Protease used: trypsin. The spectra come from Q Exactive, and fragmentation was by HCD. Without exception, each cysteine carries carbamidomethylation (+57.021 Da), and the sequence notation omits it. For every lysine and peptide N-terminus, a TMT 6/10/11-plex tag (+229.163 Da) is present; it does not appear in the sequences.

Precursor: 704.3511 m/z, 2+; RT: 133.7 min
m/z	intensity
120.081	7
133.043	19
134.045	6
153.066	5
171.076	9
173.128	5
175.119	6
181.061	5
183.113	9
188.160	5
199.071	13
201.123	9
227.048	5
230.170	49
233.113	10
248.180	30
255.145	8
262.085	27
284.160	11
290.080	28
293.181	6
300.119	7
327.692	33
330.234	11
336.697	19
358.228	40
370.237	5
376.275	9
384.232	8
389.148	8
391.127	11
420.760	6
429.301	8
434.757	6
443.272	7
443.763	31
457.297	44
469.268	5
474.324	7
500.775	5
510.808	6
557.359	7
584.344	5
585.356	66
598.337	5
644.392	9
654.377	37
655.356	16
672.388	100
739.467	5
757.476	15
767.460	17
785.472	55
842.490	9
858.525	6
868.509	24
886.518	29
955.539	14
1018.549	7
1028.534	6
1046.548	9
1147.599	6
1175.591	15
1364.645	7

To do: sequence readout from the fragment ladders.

The precursor at m/z 704.3511 with charge 2+ has a neutral mass of 1406.688 Da.

b ladder from the N-terminus, baseline proton = 1.007:
b1 358.228: +357.221 = Q with the terminal +229.16
b2 457.297: +99.069 = V
b3 585.356: +128.059 = Q
b4 672.388: +87.032 = S
b5 785.472: +113.084 = L/I
b6 886.518: +101.046 = T
b7 1046.548: +160.030 = C(+57.02)
b8 1175.591: +129.043 = E
What is left from the last b ion to MH+ less water: 214.09 = a gap that fits D + V (order open)

Partial sequence: QVQSLTCE[214.09]. L = Leu or Ile.

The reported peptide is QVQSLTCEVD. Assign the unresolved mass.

The gap of 214.09 is VD, calculated 214.095.
Calculated mass 1406.691 Da; observed 1406.688 Da.

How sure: very strong, 99%
What each peak is: 134.045 y1 | 233.113 y2 | 358.228 b1 | 457.297 b2 | 585.356 b3 | 672.388 b4 | 785.472 b5 | 886.518 b6 | 1046.548 b7 | 1175.591 b8 | 654.377 b4-H2O | 655.356 b4-NH3 | 767.460 b5-H2O | 868.509 b6-H2O | 1028.534 b7-H2O | 330.234 a1 | 429.301 a2 | 557.359 a3 | 644.392 a4 | 757.476 a5 | 858.525 a6 | 1018.549 a7 | 1147.599 a8 | 173.128 SL-CO internal | 183.113 SL-H2O internal | 201.123 SL internal | 262.085 TC internal | 290.080 CE internal | 389.148 CEV internal | 391.127 TCE internal | 133.043 immonium C(cam) | 230.170 cleaved tag